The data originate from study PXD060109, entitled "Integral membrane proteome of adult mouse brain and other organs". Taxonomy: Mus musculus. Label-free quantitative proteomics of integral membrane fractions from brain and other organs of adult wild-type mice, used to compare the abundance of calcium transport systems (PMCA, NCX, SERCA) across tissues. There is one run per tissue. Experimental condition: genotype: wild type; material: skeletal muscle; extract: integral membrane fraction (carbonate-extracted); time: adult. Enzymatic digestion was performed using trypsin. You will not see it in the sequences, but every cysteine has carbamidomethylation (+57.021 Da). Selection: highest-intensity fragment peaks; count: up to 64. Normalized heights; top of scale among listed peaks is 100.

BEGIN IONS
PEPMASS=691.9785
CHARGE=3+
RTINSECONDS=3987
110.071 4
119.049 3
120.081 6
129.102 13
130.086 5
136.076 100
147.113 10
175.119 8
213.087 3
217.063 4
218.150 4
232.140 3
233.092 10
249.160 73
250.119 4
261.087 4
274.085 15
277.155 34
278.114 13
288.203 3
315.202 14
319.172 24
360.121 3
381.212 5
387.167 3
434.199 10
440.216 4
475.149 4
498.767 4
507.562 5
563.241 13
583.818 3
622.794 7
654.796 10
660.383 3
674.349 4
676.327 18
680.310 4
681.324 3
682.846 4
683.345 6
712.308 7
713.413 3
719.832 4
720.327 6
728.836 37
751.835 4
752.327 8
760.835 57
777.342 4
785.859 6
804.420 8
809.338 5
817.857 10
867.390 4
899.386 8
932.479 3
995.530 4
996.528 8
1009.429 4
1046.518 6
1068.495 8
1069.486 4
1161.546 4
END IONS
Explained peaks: 175.119 [y1]; 232.140 [y2]; 319.172 [y3]; 434.199 [y4]; 563.241 [y5]; 676.327 [y6]; 804.420 [y7]; 932.479 [y8]; 1046.518 [y9]; 1161.546 [y10]; 654.796 [y11^2]; 712.308 [y12^2]; 760.835 [y13^2]; 817.857 [y14^2]; 899.386 [y15^2]; 277.155 [b2]; 440.216 [b3]; 622.794 [y11-64^2]; 680.310 [y12-64^2]; 728.836 [y13-64^2]; 751.835 [y13-18^2]; 752.327 [y13-17^2]; 785.859 [y14-64^2]; 809.338 [y14-17^2]; 867.390 [y15-64^2]; 249.160 [a2]; 213.087 [int PD]; 250.119 [int YN-28]; 278.114 [int YN]; 360.121 [int PDM[+15.9949]]; 475.149 [int PDM[+15.9949]D]; 136.076 [imm(Y)]
Candidate: YLYNPDM[+15.9949]DNQKLEDSGR
Estimated confidence: very strong
Formula: C87H132N24O33S; Monoisotopic mass: 2072.9109 Da; Explained intensity: 74%; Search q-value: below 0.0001; Protein: Ecto-ADP-ribosyltransferase 3 (Art3, Q8R2G4); Protein's organism: Mus musculus